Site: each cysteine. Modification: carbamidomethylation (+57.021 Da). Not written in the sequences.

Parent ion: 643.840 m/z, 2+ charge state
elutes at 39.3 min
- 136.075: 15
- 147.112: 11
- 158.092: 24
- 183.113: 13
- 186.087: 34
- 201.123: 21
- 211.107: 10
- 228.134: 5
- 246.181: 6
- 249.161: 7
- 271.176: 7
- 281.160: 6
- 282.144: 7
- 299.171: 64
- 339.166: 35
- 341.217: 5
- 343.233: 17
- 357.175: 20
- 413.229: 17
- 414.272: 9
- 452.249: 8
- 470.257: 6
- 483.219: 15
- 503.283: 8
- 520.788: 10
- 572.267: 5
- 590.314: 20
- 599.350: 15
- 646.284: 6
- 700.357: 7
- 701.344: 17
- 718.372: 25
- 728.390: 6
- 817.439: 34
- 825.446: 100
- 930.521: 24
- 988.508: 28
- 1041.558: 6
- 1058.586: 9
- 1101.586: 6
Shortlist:
1. NALYPEGQAPVK, probability 99%
Modifications: none | Protein: Transgelin-2 (TAGLN2, P37802) | Taxon: Homo sapiens | Measured neutral mass: 1285.665 Da | Cleavage: one end was not made by the enzyme | Residues whose order the peaks leave open: N1-A2, G7-Q8
What each peak is: 825.45 [y8], 299.17 [b3], 186.09 [b2], 988.51 [y9], 158.09 [a2], 413.23 [y8^2], 343.23 [y3], 599.35 [y6], 483.22 [int. PEGQA], 136.08 [Y immonium], 147.11 [y1], 414.27 [y4], 271.18 [a3], 282.14 [b3-17], 246.18 [y2], 1101.59 [y10], 281.16 [b3-18], 728.39 [y7]

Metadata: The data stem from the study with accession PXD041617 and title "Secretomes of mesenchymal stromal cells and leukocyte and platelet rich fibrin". This one is from Homo sapiens. The sample: material: L-PRF conditioned medium; extract: conditioned medium, 3 kDa ultrafiltration. Digest: trypsin. Acquisition: HCD on LTQ Orbitrap Elite.